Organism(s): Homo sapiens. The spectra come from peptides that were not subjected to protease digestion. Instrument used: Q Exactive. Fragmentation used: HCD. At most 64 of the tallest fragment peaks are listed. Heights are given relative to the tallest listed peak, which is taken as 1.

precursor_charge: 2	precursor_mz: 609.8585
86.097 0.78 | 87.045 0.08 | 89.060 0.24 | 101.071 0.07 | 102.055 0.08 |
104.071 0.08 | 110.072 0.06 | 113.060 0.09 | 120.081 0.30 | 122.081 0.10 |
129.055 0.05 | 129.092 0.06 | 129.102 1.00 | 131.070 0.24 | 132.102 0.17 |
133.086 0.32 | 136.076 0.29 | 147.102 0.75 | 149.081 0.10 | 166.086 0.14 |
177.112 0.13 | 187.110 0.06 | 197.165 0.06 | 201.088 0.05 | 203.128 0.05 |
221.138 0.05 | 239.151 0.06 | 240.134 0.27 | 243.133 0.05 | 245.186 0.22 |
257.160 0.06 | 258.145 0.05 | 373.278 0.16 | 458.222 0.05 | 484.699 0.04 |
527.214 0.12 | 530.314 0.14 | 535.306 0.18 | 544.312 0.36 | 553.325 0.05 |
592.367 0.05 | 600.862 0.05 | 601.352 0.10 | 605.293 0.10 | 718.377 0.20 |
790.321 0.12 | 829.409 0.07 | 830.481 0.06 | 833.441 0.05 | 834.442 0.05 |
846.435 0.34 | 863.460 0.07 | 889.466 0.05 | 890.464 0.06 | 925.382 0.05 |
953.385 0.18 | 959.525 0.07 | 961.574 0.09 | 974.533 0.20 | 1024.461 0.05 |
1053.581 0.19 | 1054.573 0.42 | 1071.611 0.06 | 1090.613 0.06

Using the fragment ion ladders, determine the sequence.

Precursor record: m/z 609.8585 | charge 2+ | neutral mass 1217.702 Da.

Beginning at water plus a proton (19.018), read the y ions from the C-terminus:
y1 132.102: +113.084 = L/I
y2 245.186: +113.084 = L/I
y3 373.278: +128.092 = K
y 961.574: +588.296 = residues left unassigned
y 1090.613: +129.039 = E
From the final y ion to the whole peptide (MH+): 128.10 = K

Reading from the N-terminal end, the b series starts at a proton (1.007):
b2 258.145: +257.138 = a gap that may be E + K, or R + T (this step gives no order)
b4 458.222: +200.077 = a gap that may be A + E, or C + P (this step gives no order)
b5 605.293: +147.071 = F
b6 718.377: +113.084 = L/I
b7 846.435: +128.058 = Q
b8 974.533: +128.098 = K
From the final b ion to the whole peptide (MH+ minus water): 226.17 = a mass that would fit L/I + L/I

The steps fix KE[200.077 Da]FLQKLL, where a mass stands for residues that they leave open. L is written for L/I.

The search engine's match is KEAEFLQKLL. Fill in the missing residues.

200.077 = AE (calculated 200.080)
Calculated mass 1217.702 Da; observed 1217.702 Da.

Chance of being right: 99%
Labelled peaks: 86.097 Imm-L/I; 101.071 Imm-Q; 102.055 Imm-E; 120.081 Imm-F; 132.102 y1+; 240.134 b2-H2O+; 245.186 y2+; 258.145 b2+; 373.278 y3+; 458.222 b4+; 535.306 b9-H2O++; 544.312 b9++; 605.293 b5+; 718.377 b6+; 829.409 b7-NH3+; 846.435 b7+; 961.574 y8+; 974.533 b8+; 1090.613 y9+